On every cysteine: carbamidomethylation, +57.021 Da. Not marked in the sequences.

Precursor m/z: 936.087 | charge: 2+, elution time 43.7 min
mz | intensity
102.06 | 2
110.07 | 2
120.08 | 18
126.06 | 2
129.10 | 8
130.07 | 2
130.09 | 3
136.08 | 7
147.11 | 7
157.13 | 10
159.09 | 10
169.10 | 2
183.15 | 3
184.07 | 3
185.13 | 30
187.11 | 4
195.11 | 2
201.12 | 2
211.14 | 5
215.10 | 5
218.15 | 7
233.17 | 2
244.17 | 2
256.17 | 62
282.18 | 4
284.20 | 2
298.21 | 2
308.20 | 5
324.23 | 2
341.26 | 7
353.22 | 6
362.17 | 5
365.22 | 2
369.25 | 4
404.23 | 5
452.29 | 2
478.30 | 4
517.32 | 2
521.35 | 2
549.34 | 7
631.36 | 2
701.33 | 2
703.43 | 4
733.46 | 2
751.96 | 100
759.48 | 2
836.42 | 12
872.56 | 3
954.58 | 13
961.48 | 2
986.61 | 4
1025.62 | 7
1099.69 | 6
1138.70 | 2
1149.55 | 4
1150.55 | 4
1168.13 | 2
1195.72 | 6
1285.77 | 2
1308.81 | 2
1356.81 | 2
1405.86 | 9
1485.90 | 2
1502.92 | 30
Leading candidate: ALALPPLGLAPLLNLWAK
Certainty: near certain, 99%
Next best: none
Mods: none | Formula: C92H151N21O20 | Theoretical neutral mass: 1870.1444 Da | Bond coverage: 14 of 17 | Protein's organism: Homo sapiens | Measured neutral mass: 1870.159 Da | Residues whose order the peaks leave open: A1-L2, P11-L13
Explained peaks:
m/z 129.10: y1-H2O
m/z 130.09: y1-NH3
m/z 147.11: y1
m/z 157.13: a2
m/z 159.09: imm(W)
m/z 169.10: int. AP
m/z 183.15: int. LP-CO
m/z 185.13: b2
m/z 195.11: int. PP
m/z 201.12: y2-NH3
m/z 211.14: int. LP
m/z 218.15: y2
m/z 256.17: b3
m/z 282.18: int. ALP
m/z 284.20: int. LGL
m/z 298.21: int. LAL
m/z 308.20: int. LPP
m/z 324.23: int. PLL
m/z 341.26: a4
m/z 365.22: int. PPLG
m/z 369.25: b4
m/z 404.23: y3
m/z 452.29: int. PLGLA
m/z 478.30: int. PPLGL
m/z 517.32: y4
m/z 549.34: int. PPLGLA
m/z 631.36: y5
m/z 703.43: y13(2+)
m/z 733.46: b8
m/z 751.96: y14(2+)
m/z 954.58: y8
m/z 1025.62: y9
m/z 1138.70: y10
m/z 1195.72: y11
m/z 1308.81: y12
m/z 1405.86: y13
m/z 1485.90: y14-NH3
m/z 1502.92: y14

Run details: The material is from Homo sapiens. The proteins had been digested by trypsin. Fragmentation mode: HCD.